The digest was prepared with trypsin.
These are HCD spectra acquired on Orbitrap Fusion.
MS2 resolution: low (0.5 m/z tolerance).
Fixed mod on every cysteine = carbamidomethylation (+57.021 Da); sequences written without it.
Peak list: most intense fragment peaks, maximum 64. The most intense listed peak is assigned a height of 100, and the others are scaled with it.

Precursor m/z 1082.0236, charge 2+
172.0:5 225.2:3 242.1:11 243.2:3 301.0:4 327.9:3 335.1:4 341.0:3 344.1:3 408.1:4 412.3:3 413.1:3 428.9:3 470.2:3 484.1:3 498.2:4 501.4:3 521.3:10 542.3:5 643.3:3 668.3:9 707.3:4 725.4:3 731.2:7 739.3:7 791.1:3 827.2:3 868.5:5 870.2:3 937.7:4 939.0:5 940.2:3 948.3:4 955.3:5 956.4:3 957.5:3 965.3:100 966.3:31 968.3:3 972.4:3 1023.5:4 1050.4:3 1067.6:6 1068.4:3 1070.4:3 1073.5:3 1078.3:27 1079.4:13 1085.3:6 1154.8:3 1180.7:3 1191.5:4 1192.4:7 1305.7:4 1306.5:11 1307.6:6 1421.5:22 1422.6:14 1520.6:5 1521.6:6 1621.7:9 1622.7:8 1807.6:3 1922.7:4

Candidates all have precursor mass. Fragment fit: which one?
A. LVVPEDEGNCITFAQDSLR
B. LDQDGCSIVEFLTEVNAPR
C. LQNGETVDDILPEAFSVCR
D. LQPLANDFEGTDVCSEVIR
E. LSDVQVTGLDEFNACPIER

C fits best.

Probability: 0.99
Fragment ions:
mz,ion
335.1,y2
521.3,y4
668.3,y5
739.3,y6
868.5,y7
965.3,y8
1078.3,y9
1191.5,y10
1306.5,y11
1421.5,y12
1520.6,y13
1621.7,y14
1807.6,y16
242.1,b2
542.3,b5
643.3,b6
972.4,b9
1085.3,b10
948.3,y8-17
225.2,b2-17
725.4,b7-17
955.3,b9-17
1067.6,b10-18
1180.7,b11-18
956.4,b9-17 13C
966.3,y8 13C
1079.4,y9 13C
1307.6,y11 13C
1422.6,y12 13C
1622.7,y14 13C